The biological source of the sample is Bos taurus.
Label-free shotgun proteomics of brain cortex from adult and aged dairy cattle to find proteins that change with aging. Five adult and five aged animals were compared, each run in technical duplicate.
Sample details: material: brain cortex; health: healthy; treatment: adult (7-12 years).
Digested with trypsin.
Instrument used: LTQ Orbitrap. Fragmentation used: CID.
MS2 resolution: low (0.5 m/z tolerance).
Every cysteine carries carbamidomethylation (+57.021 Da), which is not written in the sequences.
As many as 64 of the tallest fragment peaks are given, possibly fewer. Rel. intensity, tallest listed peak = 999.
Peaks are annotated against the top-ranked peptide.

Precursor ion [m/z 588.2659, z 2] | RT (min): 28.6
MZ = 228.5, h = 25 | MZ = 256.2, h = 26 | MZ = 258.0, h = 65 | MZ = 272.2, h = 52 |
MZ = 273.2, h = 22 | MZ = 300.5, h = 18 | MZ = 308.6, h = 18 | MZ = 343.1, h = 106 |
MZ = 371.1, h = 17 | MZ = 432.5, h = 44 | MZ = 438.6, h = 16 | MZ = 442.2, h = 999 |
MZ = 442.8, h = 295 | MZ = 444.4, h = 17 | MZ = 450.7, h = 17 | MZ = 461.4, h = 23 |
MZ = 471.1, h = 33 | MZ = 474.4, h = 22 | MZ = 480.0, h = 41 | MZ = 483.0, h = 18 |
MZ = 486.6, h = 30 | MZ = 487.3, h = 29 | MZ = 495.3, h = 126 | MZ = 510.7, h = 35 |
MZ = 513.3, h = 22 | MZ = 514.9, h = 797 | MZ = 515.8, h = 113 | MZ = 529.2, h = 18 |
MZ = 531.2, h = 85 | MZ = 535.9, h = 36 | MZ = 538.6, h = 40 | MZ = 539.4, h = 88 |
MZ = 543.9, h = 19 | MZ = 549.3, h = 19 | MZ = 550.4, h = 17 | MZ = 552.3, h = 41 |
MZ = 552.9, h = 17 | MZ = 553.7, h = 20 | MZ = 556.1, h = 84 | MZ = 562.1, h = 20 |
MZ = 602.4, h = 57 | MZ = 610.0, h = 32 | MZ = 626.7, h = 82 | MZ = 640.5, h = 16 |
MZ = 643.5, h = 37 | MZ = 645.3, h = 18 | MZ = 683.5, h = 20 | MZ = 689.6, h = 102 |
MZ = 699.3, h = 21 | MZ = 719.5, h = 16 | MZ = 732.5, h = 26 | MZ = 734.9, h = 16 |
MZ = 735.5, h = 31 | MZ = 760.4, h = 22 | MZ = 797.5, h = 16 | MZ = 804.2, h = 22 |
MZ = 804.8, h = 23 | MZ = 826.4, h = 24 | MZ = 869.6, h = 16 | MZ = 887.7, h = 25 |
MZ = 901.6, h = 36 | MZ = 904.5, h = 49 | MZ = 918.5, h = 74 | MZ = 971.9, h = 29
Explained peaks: 272.2 y(2), 343.1 y(3), 602.4 y(6), 689.6 y(7), 918.5 y(9), 495.3 y(10)^2, 258.0 b(3), 732.5 b(8), 904.5 b(10), 513.3 y(5)-18, 556.1 b(6)-18, 531.2 y(5) or y(11)^2
First choice: DAANDSASTAPR, high
Formula: C45H74N16O21; Share of listed intensity explained: 20%; Cleavages seen: 7 of 11; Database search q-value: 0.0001; Protein: Oxidation resistance protein 1 (OXR1, A5PKL1); Protein positions: 318-329; Protein's organism: Bos taurus